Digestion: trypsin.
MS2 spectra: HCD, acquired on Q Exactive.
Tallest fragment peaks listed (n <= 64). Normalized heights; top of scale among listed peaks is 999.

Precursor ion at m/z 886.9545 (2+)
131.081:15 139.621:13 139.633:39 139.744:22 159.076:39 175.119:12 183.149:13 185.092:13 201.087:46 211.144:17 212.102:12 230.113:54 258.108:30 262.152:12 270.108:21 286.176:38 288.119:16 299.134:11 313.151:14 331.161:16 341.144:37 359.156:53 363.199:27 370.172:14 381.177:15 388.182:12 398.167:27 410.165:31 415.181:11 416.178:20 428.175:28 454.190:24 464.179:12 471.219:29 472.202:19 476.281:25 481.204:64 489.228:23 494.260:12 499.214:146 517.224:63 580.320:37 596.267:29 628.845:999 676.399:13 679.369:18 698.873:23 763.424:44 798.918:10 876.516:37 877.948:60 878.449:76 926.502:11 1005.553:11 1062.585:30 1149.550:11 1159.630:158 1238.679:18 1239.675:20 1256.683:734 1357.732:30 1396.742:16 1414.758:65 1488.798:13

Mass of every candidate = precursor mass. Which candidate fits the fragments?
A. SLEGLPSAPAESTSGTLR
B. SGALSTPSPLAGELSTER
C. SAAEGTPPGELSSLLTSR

SAAEGTPPGELSSLLTSR (C).

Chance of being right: 99%
Peak assignments: y1 175.119, y2 262.152, y3 363.199, y4 476.281, y6 676.399, y7 763.424, y8 876.516, y9 1005.553, y10 1062.585, y11 1159.630, y11++ 580.320, y12 1256.683, y12++ 628.845, y13 1357.732, y13++ 679.369, y14 1414.758, b2 159.076, b3 230.113, b4 359.156, b5 416.178, b6 517.224, y12-H2O 1238.679, y14-H2O 1396.742, y14-H2O++ 698.873, y16-H2O++ 798.918, b3-H2O 212.102, b4-H2O 341.144, b5-H2O 398.167, b6-H2O 499.214, b7-H2O 596.267, a2 131.081, a4 331.161, a5 388.182, a6 489.228, prec-H2O++ 877.948, prec-NH3++ 878.449, internal-AE 201.087, internal-AEG 258.108, internal-EGT-H2O 270.108, internal-EGT 288.119, internal-PPGE 381.177, internal-PPGEL 494.260, y12-H2O M+1 1239.675